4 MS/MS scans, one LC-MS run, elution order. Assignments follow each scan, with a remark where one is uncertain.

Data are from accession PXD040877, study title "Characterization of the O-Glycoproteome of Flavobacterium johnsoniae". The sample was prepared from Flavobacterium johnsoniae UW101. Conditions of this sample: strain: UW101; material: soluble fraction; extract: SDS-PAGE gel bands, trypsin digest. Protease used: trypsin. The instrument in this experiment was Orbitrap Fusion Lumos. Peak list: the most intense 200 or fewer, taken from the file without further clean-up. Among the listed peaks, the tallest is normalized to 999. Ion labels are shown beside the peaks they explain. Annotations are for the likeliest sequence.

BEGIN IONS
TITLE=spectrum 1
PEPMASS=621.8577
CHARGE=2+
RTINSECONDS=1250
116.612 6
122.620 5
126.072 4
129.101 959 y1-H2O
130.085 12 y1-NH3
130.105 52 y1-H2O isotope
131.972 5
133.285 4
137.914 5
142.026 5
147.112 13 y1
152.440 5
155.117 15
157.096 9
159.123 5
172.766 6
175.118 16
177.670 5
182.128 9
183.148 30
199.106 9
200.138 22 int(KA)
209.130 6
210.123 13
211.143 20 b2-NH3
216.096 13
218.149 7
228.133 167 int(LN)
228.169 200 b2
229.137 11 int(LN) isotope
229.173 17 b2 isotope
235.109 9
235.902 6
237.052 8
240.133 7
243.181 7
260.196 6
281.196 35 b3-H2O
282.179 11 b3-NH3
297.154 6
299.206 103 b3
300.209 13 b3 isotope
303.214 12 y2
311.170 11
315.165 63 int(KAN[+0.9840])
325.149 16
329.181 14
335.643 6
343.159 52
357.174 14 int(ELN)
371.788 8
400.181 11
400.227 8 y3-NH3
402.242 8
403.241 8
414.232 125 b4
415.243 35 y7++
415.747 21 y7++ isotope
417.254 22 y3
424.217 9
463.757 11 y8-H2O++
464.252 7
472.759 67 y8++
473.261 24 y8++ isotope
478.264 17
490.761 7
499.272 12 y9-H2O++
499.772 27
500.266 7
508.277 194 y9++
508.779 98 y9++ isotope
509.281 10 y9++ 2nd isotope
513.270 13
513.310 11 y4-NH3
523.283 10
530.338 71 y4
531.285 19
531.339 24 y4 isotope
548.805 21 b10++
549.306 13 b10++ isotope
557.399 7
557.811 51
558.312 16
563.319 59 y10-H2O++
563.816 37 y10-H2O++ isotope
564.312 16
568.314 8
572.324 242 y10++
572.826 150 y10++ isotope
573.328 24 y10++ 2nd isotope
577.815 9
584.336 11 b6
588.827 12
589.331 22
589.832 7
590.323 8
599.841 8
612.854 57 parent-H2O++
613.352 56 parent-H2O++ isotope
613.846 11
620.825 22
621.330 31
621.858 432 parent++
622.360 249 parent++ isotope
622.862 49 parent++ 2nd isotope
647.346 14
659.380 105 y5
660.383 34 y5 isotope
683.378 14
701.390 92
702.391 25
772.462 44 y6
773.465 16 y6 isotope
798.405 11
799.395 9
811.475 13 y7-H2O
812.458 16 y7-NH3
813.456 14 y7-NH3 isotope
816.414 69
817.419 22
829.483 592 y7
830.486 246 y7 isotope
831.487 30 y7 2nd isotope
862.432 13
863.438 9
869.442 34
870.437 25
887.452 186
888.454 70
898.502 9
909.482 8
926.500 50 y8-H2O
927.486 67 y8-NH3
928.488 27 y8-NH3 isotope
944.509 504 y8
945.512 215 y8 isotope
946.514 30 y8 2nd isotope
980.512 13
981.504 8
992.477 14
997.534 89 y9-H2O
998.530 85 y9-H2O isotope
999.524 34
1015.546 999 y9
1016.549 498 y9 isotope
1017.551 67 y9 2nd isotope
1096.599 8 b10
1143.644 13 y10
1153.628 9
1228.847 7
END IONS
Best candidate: VKAN[+0.9840]GIELNRK
Chance of being right: 99%
Modifications: deamidation on N4

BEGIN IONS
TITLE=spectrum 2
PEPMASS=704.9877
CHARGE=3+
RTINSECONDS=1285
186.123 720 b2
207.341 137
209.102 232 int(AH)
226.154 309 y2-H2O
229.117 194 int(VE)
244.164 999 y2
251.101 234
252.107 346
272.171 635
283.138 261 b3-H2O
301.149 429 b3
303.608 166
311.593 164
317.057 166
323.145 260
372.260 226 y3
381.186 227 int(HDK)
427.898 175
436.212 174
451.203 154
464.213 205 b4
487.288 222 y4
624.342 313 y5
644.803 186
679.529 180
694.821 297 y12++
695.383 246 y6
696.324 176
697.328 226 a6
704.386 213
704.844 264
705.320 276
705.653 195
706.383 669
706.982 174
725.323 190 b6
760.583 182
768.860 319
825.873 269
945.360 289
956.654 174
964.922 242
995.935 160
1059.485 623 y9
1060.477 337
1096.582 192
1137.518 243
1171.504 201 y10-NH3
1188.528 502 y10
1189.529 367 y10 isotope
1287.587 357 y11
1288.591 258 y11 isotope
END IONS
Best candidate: GKDYNFTVENM[+31.9898]SAHDKPK
Chance of being right: 85%
Modifications: dioxidation on M11

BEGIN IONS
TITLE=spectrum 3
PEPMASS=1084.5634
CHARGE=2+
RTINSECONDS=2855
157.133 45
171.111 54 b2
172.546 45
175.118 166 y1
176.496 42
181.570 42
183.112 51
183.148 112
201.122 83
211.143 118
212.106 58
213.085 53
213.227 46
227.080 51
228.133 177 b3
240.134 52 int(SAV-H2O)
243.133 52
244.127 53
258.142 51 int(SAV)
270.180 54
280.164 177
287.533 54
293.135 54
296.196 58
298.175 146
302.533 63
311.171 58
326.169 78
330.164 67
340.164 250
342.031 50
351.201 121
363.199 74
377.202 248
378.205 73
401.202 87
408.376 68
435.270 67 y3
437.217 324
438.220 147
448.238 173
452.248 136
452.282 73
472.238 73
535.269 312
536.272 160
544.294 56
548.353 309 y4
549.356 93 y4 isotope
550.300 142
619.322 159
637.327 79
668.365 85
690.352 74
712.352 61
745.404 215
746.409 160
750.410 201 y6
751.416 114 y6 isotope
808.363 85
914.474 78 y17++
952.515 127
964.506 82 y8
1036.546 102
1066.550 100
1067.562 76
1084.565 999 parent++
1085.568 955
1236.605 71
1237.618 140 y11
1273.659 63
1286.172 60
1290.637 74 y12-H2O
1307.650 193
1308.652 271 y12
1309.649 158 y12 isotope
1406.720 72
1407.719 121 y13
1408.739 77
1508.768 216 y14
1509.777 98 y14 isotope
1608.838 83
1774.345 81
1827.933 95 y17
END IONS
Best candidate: GIGLGYVTVAN[+0.9840]SAVDSDIFIR
Chance of being right: 55%
Runners-up: GIGLGYVTVANSAVDSDIFIR with an M+1 precursor (prob. 25%)

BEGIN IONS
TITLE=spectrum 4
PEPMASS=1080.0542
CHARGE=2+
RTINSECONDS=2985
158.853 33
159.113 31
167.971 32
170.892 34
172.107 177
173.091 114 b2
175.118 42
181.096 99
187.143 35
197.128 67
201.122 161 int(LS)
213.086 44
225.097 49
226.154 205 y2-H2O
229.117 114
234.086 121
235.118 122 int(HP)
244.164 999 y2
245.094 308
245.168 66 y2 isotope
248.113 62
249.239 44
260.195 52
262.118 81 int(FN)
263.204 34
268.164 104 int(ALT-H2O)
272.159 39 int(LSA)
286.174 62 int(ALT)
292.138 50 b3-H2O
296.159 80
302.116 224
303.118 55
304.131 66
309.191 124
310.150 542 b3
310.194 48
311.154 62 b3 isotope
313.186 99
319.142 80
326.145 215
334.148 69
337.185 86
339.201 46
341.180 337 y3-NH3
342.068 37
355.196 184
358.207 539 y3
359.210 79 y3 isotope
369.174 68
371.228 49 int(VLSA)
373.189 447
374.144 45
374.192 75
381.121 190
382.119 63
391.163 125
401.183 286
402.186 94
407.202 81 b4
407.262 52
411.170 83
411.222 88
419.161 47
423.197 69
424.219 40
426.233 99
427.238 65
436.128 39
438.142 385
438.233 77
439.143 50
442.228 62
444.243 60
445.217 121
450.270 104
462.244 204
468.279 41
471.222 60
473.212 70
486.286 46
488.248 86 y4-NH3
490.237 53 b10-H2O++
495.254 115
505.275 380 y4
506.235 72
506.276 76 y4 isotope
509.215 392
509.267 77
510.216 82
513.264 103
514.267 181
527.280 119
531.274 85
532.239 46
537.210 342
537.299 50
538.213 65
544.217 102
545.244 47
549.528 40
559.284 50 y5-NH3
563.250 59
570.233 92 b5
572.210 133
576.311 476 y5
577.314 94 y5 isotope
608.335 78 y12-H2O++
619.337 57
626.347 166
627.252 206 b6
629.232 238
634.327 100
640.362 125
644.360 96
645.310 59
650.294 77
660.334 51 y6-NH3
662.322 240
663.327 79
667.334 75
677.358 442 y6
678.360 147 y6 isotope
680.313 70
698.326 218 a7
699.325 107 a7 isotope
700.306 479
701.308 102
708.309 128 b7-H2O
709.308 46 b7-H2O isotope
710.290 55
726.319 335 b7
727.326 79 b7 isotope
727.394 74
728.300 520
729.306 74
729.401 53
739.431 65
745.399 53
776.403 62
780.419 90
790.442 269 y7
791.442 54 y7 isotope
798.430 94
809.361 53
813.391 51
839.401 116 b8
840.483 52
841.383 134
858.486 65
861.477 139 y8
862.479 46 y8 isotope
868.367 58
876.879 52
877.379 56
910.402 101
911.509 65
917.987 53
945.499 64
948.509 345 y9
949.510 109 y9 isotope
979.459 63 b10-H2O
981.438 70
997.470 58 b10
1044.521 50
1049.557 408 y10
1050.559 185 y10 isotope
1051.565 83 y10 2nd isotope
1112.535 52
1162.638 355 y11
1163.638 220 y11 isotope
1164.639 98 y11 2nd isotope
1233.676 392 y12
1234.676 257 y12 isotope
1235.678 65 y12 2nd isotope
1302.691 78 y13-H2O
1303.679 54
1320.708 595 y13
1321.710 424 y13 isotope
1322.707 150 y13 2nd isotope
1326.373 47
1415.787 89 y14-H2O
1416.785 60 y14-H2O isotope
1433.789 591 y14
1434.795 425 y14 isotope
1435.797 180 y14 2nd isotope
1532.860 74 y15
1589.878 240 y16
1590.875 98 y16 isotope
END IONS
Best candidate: TAHPM[+31.9898]GVLSALTSALTAFNPK
Chance of being right: 90%
Modifications: dioxidation on M5